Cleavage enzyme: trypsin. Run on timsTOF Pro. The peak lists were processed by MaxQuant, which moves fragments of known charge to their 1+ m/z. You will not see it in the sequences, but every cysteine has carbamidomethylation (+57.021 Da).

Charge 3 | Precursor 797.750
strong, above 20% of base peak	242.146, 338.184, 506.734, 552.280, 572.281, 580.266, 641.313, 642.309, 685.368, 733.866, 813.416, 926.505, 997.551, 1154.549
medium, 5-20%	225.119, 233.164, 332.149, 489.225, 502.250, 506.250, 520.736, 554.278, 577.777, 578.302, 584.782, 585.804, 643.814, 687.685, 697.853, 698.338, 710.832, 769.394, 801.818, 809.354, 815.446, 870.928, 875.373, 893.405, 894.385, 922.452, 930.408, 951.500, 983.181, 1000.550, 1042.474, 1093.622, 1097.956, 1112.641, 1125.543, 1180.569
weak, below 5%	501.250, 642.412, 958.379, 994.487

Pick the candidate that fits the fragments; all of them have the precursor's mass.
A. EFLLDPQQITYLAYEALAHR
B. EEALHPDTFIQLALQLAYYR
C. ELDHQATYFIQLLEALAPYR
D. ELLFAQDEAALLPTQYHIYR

B fits best.

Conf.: almost certain, 99%
Peak assignments:
338.184: y2 +YR
501.250: y3 +Y
572.281: y4 +A
685.368: y5 +L
813.416: y6 +Q
926.505: y7 +L
997.551: y8 +A
580.266: b5
893.405: b8 +PDT
520.736: b9^2 +F
641.313: b11^2 +IQ
697.853: b12^2 +L
1093.622: y9-NH3
875.373: b8-H2O
552.280: a5